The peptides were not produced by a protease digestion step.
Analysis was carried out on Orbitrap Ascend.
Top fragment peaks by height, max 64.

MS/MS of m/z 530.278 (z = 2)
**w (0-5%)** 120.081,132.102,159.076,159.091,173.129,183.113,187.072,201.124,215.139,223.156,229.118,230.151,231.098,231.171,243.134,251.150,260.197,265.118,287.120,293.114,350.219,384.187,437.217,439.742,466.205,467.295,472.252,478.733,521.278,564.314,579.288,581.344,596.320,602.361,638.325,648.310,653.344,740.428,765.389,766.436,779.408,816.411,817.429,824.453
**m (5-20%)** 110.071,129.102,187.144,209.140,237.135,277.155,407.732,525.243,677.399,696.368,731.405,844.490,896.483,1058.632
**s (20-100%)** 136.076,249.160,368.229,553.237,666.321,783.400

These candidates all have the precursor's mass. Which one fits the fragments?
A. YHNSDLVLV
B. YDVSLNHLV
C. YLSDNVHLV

C; YLSDNVHLV.

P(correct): 0.99
Annotated peaks:
783.400: y7
249.160: a2
136.076: imm(Y)
368.229: y3
896.483: y8
110.071: imm(H)
277.155: b2
237.135: internal VH
696.368: y6
209.140: internal VH-28
251.150: internal HL
173.129: internal LS-28
201.124: internal LS
765.389: y7-18
581.344: y5
223.156: internal HL-28
183.113: internal LS-18
231.171: y2
467.295: y4
564.314: y5-17
439.742: y8-18^2+
350.219: y3-18
466.205: internal DNVH